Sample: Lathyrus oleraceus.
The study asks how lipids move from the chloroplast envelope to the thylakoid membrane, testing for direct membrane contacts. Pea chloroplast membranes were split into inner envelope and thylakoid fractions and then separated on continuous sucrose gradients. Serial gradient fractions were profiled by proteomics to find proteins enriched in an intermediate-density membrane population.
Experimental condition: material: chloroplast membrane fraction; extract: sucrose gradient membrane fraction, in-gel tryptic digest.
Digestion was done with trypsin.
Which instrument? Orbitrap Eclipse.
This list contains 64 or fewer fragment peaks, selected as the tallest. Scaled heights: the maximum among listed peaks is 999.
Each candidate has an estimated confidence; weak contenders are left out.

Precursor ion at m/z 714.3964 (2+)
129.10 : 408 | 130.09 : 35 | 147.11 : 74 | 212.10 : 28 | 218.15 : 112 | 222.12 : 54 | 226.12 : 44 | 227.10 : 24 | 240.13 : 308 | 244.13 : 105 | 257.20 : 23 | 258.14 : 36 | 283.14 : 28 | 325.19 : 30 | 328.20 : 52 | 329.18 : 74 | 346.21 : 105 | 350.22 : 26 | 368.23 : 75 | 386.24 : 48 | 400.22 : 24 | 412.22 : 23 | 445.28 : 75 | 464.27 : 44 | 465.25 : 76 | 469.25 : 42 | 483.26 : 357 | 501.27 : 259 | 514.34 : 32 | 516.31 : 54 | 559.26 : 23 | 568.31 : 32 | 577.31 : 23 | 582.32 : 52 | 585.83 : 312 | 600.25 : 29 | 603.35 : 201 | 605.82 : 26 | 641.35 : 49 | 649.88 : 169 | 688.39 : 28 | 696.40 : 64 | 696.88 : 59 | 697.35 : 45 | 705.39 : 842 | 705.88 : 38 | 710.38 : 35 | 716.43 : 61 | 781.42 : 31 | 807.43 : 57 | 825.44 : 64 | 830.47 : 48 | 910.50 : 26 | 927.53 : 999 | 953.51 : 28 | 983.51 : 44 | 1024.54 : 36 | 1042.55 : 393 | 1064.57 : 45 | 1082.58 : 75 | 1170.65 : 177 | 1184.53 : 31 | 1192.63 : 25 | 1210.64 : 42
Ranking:
1. EKKDPNISAVQAK: 99%
Molecular formula: C61H106N18O21 | Monoisotopic mass: 1426.7780 Da | Protein match: Uncharacterized protein (KIW84_073092, A0A9D4ZWU9) | Taxon: Pisum sativum | Order not fixed by the main ion series: none
Fragment matches: 129.10 [y1-H2O], 130.09 [y1-NH3], 147.11 [y1], 212.10 [PN internal], 218.15 [y2], 240.13 [b2-H2O], 244.13 [KD internal], 257.20 [KK internal], 258.14 [b2], 325.19 [PNI internal], 328.20 [y3-H2O], 329.18 [y3-NH3], 346.21 [y3], 368.23 [b3-H2O], 386.24 [b3], 412.22 [PNIS internal], 445.28 [y4], 464.27 [y9 2+], 483.26 [b4-H2O], 501.27 [b4], 516.31 [y5], 577.31 [y11-NH3 2+], 582.32 [PNISAV internal], 585.83 [y11 2+], 603.35 [y6], 605.82 [b11 2+], 641.35 [b12 2+], 649.88 [y12 2+], 705.39 [precursor-H2O 2+], 705.88 [precursor-NH3 2+], 716.43 [y7], 807.43 [b7-H2O], 825.44 [b7], 830.47 [y8], 910.50 [y9-NH3], 927.53 [y9], 983.51 [b9], 1024.54 [y10-H2O], 1042.55 [y10], 1064.57 [b10-H2O], 1082.58 [b10], 1170.65 [y11], 1192.63 [b11-H2O], 1210.64 [b11]